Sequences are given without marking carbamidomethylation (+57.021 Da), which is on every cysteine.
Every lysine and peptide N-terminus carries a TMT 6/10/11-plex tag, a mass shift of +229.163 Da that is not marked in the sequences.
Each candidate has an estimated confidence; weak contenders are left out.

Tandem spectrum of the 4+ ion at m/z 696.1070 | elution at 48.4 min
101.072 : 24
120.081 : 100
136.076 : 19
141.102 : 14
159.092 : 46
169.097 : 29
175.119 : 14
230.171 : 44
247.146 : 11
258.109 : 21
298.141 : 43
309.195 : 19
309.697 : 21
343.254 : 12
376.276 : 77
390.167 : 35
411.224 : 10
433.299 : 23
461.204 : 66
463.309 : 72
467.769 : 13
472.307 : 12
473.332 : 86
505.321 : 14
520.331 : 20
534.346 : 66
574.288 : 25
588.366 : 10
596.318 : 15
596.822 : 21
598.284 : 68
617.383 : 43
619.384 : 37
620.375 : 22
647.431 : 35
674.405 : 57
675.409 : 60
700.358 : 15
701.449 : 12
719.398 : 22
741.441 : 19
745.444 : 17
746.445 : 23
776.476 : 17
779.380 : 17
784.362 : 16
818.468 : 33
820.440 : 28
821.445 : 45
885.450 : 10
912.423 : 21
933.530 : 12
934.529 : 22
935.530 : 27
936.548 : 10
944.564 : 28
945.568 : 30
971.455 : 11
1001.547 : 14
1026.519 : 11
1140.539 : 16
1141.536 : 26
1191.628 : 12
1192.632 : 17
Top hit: LPVDSVFNKFEDEDSDDVPR
P(correct): 60%
Close rivals: -
Measured neutral mass: 2780.399 Da
Fragment matches:
175.119 → y1
971.455 → y14²⁺
343.254 → b1
741.441 → b5
120.081 → imm F
230.171 → intact tag

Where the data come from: The biological source of the sample is Rattus norvegicus. Sample conditions: material: adenohypophysis; multiplexed conditions: negative control and GnRH (gonadorelin) treated. The digesting enzyme was trypsin. Fragmentation was carried out by HCD, with Q Exactive HF as the instrument.